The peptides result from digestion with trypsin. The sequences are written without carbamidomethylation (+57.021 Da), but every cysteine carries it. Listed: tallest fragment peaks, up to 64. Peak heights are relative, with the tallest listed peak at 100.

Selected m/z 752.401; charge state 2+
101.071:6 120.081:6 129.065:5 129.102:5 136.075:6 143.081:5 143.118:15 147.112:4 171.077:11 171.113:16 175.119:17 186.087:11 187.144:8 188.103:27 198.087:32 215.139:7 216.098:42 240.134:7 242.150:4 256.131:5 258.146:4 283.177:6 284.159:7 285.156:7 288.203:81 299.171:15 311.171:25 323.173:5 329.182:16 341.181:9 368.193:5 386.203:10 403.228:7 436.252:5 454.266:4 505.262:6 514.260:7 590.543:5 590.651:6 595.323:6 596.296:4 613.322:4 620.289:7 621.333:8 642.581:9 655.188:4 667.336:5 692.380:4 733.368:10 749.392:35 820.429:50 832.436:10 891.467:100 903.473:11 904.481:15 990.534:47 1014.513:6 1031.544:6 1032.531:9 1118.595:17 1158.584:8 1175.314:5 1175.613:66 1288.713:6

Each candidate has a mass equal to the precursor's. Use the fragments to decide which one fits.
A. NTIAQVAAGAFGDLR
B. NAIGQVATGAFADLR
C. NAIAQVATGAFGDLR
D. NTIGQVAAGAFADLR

Answer: D (NTIGQVAAGAFADLR). The b and y ions that match come to 8 for A, 8 for B, 6 for C and 14 for D.

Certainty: 99%
Peak labels: 101.071 is immonium Q, 120.081 is immonium F, 129.065 is int. AG, 143.081 is int. AA, 175.119 is y1, 186.087 is int. GQ, 187.144 is int. TI-CO, 188.103 is a2, 198.087 is b2-H2O, 215.139 is int. TI, 216.098 is b2, 242.150 is int. VAA, 285.156 is int. GQV, 288.203 is y2, 299.171 is int. IGQ, 311.171 is b3-H2O, 329.182 is b3, 368.193 is b4-H2O, 386.203 is b4, 403.228 is y3, 514.260 is b5, 595.323 is b6-H2O, 621.333 is y5, 667.336 is b7-NH3, 749.392 is y7, 820.429 is y8, 891.467 is y9, 990.534 is y10, 1118.595 is y11, 1158.584 is y12-NH3, 1175.613 is y12
Probably mixed in: GLSTLQAVLDSAAEK, charge 2, m/z 751.91; its peaks: 147.112 is y1, 171.113 is b2, 258.146 is b3, 505.262 is y5, 620.289 is y6, 733.368 is y7, 832.436 is y8, 903.473 is y9